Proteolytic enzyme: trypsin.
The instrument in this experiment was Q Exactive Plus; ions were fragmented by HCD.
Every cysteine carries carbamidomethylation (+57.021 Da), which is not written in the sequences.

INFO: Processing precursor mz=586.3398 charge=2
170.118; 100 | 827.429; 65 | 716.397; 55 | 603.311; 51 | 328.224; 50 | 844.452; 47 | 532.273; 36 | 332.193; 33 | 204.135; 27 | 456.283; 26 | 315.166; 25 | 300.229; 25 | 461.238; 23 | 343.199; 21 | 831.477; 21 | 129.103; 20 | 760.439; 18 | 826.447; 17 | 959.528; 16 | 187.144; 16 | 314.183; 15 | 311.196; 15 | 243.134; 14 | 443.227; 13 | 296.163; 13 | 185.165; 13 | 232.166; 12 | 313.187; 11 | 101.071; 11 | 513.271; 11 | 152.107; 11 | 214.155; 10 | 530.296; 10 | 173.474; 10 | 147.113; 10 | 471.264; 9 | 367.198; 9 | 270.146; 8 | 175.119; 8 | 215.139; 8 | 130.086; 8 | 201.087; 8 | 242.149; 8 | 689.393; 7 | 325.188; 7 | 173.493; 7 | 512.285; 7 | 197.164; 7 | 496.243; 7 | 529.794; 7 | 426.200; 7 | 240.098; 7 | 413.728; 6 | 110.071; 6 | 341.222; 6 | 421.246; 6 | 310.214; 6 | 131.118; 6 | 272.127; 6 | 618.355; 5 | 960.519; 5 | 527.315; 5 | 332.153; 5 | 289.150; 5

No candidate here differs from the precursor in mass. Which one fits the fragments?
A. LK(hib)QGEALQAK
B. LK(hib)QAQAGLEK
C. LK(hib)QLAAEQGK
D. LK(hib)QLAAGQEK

Answer: C
Number of matched b and y ions: 6 for A, 7 for B, 11 for C and 9 for D.

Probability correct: 90%
Peak annotations:
| m/z | ion |
|---|---|
| 827.43 | y8-NH3 |
| 716.40 | y7 |
| 603.31 | y6 |
| 328.22 | b2 |
| 844.45 | y8 |
| 532.27 | y5 |
| 332.19 | y3 |
| 204.14 | y2 |
| 456.28 | b3 |
| 315.17 | y3-NH3 |
| 300.23 | a2 |
| 461.24 | y4 |
| 343.20 | int(K(hib)Q) |
| 129.10 | y1-H2O |
| 826.45 | y8-H2O |
| 314.18 | y3-H2O |
| 311.20 | b2-NH3 |
| 443.23 | y4-H2O |
| 313.19 | int(QLA) |
| 101.07 | Imm-Q |
| 214.16 | int(QL-CO) |
| 147.11 | y1 |
| 130.09 | y1-NH3 |
| 201.09 | int(AE) |
| 242.15 | int(QL) |
| 529.79 | y9²⁺ |
| 413.73 | y8-H2O²⁺ |
| 310.21 | b2-H2O |
| 272.13 | int(AAE) |